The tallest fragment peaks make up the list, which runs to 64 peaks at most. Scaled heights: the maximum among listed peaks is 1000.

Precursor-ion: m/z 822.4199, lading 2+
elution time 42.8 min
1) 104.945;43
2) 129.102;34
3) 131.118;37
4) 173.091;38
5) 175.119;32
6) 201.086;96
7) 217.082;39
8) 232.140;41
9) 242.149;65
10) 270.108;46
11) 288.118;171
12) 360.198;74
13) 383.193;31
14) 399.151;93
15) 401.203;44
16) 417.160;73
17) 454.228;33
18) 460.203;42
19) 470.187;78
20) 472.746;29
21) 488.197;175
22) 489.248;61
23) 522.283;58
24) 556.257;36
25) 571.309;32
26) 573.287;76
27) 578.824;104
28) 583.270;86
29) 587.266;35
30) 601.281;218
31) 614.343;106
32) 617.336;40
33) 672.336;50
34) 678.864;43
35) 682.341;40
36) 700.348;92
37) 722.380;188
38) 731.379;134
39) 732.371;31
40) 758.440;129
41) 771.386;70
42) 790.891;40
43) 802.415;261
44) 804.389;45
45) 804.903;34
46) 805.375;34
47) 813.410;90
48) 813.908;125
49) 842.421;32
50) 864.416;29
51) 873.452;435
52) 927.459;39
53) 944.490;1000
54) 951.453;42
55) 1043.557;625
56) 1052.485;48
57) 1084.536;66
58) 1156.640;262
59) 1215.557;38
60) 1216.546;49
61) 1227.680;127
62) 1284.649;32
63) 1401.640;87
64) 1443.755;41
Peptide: AESEALVAAANKEQGR
Certainty: 99%
Mods: none; Formula: C67H114N22O26; Mass error: -1.3 ppm; Matched intensity: 84%; Bonds covered: 13 of 15; Protein: ATP synthase subunit b (atpF, A0A139LI99); Position in protein: 63-78; Organism: Bacteroides intestinalis; Neutral mass: 1642.825 Da
Matched peaks: 173.091 -> a2; 175.119 -> y1; 201.086 -> b2; 217.082 -> ES internal; 232.140 -> y2; 242.149 -> VAA internal; 270.108 -> b3-H2O; 288.118 -> b3; 360.198 -> y3; 399.151 -> b4-H2O; 401.203 -> SEAL internal; 417.160 -> b4; 460.203 -> a5; 470.187 -> b5-H2O; 472.746 -> y9^2+; 488.197 -> b5; 522.283 -> y10^2+; 573.287 -> a6; 578.824 -> y11^2+; 583.270 -> b6-H2O; 601.281 -> b6; 614.343 -> y12^2+; 617.336 -> y5; 678.864 -> y13^2+; 682.341 -> b7-H2O; 700.348 -> b7; 722.380 -> y14^2+; 731.379 -> y6; 771.386 -> b8; 802.415 -> y7; 813.410 -> precursor-H2O^2+; 813.908 -> precursor-NH3^2+; 842.421 -> b9; 873.452 -> y8; 927.459 -> y9-NH3; 944.490 -> y9; 1043.557 -> y10; 1156.640 -> y11; 1227.680 -> y12; 1284.649 -> b13; 1443.755 -> y14

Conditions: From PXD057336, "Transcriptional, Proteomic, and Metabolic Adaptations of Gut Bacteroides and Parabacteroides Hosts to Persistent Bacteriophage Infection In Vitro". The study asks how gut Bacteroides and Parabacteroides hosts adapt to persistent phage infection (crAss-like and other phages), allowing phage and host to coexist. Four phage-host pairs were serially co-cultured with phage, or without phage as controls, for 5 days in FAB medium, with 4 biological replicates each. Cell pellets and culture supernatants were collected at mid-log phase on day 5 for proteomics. Protein digestion was performed with trypsin. Spectra were recorded on Orbitrap Exploris 480 using HCD fragmentation.